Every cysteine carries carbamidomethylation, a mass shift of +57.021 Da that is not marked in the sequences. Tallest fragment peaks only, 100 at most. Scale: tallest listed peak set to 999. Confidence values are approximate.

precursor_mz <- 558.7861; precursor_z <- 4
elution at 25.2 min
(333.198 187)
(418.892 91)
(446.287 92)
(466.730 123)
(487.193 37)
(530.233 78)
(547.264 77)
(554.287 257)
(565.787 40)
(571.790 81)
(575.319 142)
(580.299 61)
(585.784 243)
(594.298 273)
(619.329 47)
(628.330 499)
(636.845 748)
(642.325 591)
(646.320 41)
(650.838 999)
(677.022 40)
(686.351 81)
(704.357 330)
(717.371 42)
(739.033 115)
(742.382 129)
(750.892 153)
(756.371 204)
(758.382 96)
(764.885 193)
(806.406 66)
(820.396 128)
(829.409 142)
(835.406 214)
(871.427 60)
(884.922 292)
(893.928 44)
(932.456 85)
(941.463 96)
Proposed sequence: QFRDVAQERGIPMEELWK
Match confidence: near certain
Calculated mass: 2231.1157 Da
Error: -0.2 ppm
Backbone bonds with an ion: 11 of 17
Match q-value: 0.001
Peak identities:
m/z 650.84: b11++
m/z 642.33: b11-NH3++
m/z 628.33: b5-H2O+
m/z 704.36: y5+
m/z 884.92: b15-H2O++
m/z 594.30: b10++
m/z 554.29: precursor-H2O++++
m/z 585.78: b10-NH3++
m/z 835.41: y6+
m/z 756.37: b13-NH3++
m/z 764.89: b13++
m/z 333.20: y2+
m/z 829.41: b14++
m/z 575.32: y4+
m/z 820.40: b14-H2O++
m/z 466.73: y7++
m/z 758.38: y12++
m/z 941.46: b16-H2O++
m/z 932.46: y7+
m/z 686.35: y5-H2O+
m/z 530.23: b4-NH3+
m/z 547.26: b4+
m/z 893.93: b15++
m/z 717.37: b6+
m/z 646.32: b5+
m/z 565.79: b9++

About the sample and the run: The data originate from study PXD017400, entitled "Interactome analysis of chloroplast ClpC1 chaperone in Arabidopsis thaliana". Sampled organism(s): Arabidopsis thaliana. Recorded for this sample: material: rosette leaf, StrepTactin affinity eluate. The digestion used trypsin. For these measurements the instrument was Q Exactive.